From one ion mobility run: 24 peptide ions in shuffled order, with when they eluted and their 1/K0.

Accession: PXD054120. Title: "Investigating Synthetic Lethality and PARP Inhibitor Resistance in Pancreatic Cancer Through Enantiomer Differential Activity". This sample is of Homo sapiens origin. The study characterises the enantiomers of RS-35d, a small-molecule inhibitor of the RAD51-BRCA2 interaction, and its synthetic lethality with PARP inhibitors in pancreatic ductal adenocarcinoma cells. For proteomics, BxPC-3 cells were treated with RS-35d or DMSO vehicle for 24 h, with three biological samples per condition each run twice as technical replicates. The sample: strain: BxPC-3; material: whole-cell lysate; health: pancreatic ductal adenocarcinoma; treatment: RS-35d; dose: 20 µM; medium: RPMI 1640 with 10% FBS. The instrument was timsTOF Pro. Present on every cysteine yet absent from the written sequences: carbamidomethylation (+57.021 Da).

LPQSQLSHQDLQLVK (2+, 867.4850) RT 28.0 min; 1/K0 = 1.180
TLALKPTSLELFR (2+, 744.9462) RT 40.5 min; 1/K0 = 1.052
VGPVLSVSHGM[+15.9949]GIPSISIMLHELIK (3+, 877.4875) RT 53.1 min; 1/K0 = 1.136
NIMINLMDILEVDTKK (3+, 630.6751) RT 56.5 min; 1/K0 = 0.905
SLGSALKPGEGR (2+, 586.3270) RT 17.0 min; 1/K0 = 0.929
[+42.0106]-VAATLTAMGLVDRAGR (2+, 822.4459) RT 39.0 min; 1/K0 = 1.126
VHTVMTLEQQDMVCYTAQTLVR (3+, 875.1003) RT 58.0 min; 1/K0 = 1.000
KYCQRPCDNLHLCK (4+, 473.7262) RT 16.1 min; 1/K0 = 0.797
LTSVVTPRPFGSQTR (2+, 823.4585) RT 26.6 min; 1/K0 = 1.093
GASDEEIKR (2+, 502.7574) RT 7.8 min; 1/K0 = 0.823
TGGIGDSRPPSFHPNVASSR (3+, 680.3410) RT 23.0 min; 1/K0 = 0.888
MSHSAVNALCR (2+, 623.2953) RT 16.4 min; 1/K0 = 0.930
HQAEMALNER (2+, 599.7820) RT 14.6 min; 1/K0 = 0.909
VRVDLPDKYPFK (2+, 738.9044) RT 30.5 min; 1/K0 = 1.041
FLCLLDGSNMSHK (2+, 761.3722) RT 34.2 min; 1/K0 = 1.088
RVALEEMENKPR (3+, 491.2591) RT 17.1 min; 1/K0 = 0.822
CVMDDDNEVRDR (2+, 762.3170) RT 17.3 min; 1/K0 = 1.013
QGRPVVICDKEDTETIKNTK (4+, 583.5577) RT 17.7 min; 1/K0 = 0.883
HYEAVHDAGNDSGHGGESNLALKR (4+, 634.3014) RT 15.7 min; 1/K0 = 0.902
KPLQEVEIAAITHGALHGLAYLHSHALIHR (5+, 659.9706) RT 42.5 min; 1/K0 = 0.909
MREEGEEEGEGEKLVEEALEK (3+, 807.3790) RT 35.5 min; 1/K0 = 1.065
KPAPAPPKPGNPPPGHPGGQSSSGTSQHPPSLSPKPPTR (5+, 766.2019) RT 18.1 min; 1/K0 = 1.024
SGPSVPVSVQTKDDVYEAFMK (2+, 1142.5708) RT 39.4 min; 1/K0 = 1.267
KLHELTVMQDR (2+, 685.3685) RT 19.0 min; 1/K0 = 0.978